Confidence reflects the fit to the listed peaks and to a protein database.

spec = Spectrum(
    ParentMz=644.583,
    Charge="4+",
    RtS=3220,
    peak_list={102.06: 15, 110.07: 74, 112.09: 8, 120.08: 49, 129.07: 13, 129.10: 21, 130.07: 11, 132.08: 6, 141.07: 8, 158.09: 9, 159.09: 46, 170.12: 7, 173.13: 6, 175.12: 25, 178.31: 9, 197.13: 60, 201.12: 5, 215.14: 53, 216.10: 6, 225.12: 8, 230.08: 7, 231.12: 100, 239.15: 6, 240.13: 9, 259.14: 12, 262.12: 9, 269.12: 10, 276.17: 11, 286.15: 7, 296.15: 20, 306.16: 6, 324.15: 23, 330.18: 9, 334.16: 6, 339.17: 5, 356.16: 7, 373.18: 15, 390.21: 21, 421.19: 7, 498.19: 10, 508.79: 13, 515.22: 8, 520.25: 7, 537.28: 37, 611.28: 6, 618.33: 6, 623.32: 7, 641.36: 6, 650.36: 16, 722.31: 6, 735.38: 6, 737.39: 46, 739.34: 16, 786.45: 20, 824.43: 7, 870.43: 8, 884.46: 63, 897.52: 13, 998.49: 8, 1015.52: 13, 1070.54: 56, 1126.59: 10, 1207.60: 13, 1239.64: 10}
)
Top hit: ELNDERLLEQKHWFSLFNTR [99%]
Formula: C116H175N33O34 | Calculated mass: 2574.2979 Da | Bonds covered: 10 of 19 | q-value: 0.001
Identified fragments: y1+ 175.12, y2+ 276.17, y3+ 390.21, y4+ 537.28, y5+ 650.36, y6+ 737.39, y7+ 884.46, y8+ 1070.54, y9+ 1207.60, b7+ 870.43, y1-NH3+ 158.09, y2-NH3+ 259.14, y3-NH3+ 373.18, y4-NH3+ 520.25, b2-H2O+ 225.12, b3-H2O+ 339.17, b6-H2O+ 739.34, a1+ 102.06, a2+ 215.14, int. SL-CO 173.13, int. SL 201.12, int. NT 216.10, int. ND 230.08, int. FN 262.12, int. ER 286.15, int. HW-CO 296.15, int. WF-CO 306.16, int. HW 324.15, int. WF 334.16, int. WFS 421.19, int. NDER 515.22, imm(H) 110.07, imm(R-NH3) 112.09, imm(F) 120.08, imm(W) 159.09

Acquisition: Organism: Scylla paramamosain. The enzyme used for digestion was trypsin. MS/MS on Orbitrap Fusion Lumos, fragmentation by HCD.